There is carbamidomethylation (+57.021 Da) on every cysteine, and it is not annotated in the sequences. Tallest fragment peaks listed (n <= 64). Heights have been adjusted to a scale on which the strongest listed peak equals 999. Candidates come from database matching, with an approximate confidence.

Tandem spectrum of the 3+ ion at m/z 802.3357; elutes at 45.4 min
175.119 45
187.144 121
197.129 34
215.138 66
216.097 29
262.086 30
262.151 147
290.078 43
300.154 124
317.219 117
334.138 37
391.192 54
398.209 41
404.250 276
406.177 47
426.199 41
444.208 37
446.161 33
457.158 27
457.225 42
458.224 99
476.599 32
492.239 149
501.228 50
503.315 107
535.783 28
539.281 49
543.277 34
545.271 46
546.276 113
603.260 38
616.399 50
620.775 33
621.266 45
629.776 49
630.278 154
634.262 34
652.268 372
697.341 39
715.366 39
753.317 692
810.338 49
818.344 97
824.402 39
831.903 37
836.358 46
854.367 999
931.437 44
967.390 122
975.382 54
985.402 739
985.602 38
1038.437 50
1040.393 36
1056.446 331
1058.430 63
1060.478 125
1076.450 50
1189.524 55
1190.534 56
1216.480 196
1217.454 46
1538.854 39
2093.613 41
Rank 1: ITNEKESEEECAMTTCTESR - near certain
PTMs: only the fixed ones | Intensity explained: 69% | Bond coverage: 15 of 19 | Source protein: Integrin alpha-2 domain-containing protein (MEDL_40391, A0A8S3T9D7) | Position in protein: 355-374 | Protein's organism: Mytilus edulis | Neutral mass: 2403.985 Da
Assigned peaks:
854.367 y7
985.402 y8
753.317 y6
652.268 y5
1056.446 y9
1216.480 y10
492.239 y4
262.151 y2
1060.478 b9
967.390 y8-H2O
187.144 a2
458.224 b4
215.138 b2
1190.534 b10 isotope
1189.524 b10
391.192 y3
1038.437 y9-H2O
501.228 internal-NEKE
836.358 y7-H2O
175.119 y1
931.437 b8
290.078 internal-EC
715.366 b6
697.341 b6-H2O
197.129 b2-H2O
634.262 y5-H2O
262.086 internal-TC
216.097 internal-TN

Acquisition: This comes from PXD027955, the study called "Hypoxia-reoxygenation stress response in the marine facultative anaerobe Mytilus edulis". The sample was prepared from Mytilus edulis. Conditions of this sample: material: digestive gland mitochondria; extract: phosphoprotein enrichment; treatment: hypoxia-reoxygenation (10 min anoxia, 15 min reoxygenation). The proteins underwent trypsin digestion. Instrument: Q Exactive.